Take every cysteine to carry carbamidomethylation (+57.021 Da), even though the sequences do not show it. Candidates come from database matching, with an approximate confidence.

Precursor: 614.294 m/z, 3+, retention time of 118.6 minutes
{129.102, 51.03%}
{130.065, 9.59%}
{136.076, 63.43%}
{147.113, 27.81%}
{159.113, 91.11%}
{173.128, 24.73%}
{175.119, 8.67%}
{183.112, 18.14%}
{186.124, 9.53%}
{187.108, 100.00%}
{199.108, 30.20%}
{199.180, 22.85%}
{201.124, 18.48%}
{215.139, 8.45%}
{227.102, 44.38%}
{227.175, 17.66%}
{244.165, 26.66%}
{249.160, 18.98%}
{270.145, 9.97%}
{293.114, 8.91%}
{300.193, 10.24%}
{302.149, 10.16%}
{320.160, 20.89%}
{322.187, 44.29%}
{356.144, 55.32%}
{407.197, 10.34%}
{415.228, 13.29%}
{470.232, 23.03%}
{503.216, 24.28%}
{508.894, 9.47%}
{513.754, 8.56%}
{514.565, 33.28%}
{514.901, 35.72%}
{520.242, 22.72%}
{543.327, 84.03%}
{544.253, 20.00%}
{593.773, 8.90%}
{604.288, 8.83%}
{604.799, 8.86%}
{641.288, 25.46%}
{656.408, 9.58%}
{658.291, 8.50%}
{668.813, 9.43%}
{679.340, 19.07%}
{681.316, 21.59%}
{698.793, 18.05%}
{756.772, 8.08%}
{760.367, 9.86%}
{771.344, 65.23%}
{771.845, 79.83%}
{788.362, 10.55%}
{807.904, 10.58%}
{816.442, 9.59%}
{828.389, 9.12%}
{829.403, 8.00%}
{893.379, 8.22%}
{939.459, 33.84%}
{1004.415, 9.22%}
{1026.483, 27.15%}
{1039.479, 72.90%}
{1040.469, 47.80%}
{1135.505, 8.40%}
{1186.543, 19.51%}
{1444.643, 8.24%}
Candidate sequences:
  SVIPEEFPNFHHMEK (99%)
Modifications: none
Theoretical neutral mass: 1839.8614 Da
Protein match: Baculoviral IAP repeat-containing protein 1 (NAIP, Q13075)
Location: 1119-1133
Order taken from the database: S1-V2, P8-N9, M13-E14
Annotated peaks:
129.102 → y1-18
147.113 → y1
159.113 → a2
187.108 → b2
300.193 → b3
356.144 → internal-PEE
407.197 → y3
503.216 → internal-PEEF
514.565 → y12^3
514.901 → y12^3 isotope
520.242 → y8^2
544.253 → y4
593.773 → y9^2
658.291 → y10^2
681.316 → y5
771.344 → y12^2
771.845 → y12^2 isotope
828.389 → y6
1039.479 → y8
1186.543 → y9
1444.643 → y11

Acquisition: The biological source of the sample is Homo sapiens. Conditions of this sample: material: peripheral blood mononuclear cell nuclear extract; treatment: none (nuclear proteome); extract: nuclear extract, FASP digest; method: label-free, SAX fractionation; fraction: SAX pH 5. Dissociation method: HCD.